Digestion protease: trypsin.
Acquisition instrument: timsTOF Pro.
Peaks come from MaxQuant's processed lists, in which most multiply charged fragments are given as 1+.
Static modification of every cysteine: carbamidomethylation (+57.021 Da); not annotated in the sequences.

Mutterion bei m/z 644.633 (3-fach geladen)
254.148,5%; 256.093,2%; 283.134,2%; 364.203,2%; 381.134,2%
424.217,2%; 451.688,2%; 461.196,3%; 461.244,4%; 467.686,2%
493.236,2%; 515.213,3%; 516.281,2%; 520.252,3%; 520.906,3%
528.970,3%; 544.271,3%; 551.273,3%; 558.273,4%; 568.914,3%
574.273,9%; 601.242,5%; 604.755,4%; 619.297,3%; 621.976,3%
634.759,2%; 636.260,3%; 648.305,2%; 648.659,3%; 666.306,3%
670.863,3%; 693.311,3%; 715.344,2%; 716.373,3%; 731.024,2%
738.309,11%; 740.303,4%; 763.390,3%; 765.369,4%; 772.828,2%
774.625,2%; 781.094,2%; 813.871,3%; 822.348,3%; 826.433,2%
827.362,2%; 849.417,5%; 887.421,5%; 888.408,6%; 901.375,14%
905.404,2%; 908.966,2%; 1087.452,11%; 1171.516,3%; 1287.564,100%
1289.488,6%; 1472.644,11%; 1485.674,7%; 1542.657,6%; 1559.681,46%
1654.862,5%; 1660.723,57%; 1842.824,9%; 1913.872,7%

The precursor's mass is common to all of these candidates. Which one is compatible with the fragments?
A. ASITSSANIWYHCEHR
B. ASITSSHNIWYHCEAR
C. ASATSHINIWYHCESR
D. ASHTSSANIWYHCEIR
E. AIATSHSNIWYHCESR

A
Totals of matched b and y ions: 9 for A, 5 for B, 1 for C, 1 for D and 0 for E.

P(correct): 0.99
Peak identities:
b(3)-H2O: 254.148
y(4): 601.242
y(10) 2+: 693.311
y(5): 738.309
y(13)-NH3 2+: 822.348
y(14) 2+: 887.421
y(6): 901.375
y(7): 1087.452
y(11): 1472.644
y(12)-NH3: 1542.657
y(12): 1559.681
y(13): 1660.723
y(15)-H2O: 1842.824